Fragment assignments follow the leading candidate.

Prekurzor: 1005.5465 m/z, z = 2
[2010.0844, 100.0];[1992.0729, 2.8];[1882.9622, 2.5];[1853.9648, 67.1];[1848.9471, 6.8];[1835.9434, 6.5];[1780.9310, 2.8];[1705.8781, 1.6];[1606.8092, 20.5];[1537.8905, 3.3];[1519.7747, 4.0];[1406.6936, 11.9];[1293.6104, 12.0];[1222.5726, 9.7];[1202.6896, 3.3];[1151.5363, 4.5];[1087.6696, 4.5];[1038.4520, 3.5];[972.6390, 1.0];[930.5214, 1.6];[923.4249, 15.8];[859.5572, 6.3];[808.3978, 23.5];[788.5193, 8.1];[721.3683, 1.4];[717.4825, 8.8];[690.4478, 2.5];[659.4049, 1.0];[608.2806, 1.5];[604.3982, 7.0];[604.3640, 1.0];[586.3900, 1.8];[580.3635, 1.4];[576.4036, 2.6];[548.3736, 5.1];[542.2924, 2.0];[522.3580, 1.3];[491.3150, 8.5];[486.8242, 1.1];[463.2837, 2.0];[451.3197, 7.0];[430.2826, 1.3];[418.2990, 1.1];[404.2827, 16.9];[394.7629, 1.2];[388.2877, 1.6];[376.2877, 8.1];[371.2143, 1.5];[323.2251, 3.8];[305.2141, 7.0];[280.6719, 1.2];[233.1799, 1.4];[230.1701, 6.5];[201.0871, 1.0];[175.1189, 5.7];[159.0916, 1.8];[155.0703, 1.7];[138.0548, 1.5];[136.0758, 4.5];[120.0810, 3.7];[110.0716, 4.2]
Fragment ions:
- y1 +R, 175.1189
- y6, 608.2806
- y7 +L, 721.3683
- y8 +S, 808.3978
- y9 +D, 923.4249
- y10 +D, 1038.4520
- y11 +L, 1151.5363
- y12 +A, 1222.5726
- y13 +A, 1293.6104
- y14 +L, 1406.6936
- y15 +I, 1519.7747
- y16 +S, 1606.8092
- b1 +(tmtpro)-V, 404.2827
- b2 +S, 491.3150
- b3 +I, 604.3982
- b4 +L, 717.4825
- b5 +A, 788.5193
- b6 +A, 859.5572
- b7 +L, 972.6390
- b8 +D, 1087.6696
- b9 +D, 1202.6896
- b3-H2O, 586.3900
- a1, 376.2877
- a3, 576.4036
- precursor, 2010.0844
- whole tag, 305.2141
Putative IDs: {"(tmtpro)-VSILAALDDSLSGMSAR": "99%"}
Mods: a TMTpro tag on the N-terminus
Molecular formula: C79[13C]7H149N21[15N]2O29S
Calculated mass: 2009.0788 Da
Matched intensity: 65%
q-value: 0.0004
Protein: Nuclear pore complex protein (NUP107, A0A9F2KUB7)
Protein's organism: Python bivittatus
Measured neutral mass: 2009.078 Da
Order taken from the database: S12-A16

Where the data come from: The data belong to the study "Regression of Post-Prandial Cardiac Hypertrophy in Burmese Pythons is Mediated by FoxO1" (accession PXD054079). The sample is from Python bivittatus. The proteins were cleaved with trypsin. Instrument | Q Exactive HF-X. Where isotope peaks gave a fragment's charge, it was converted to its singly charged m/z.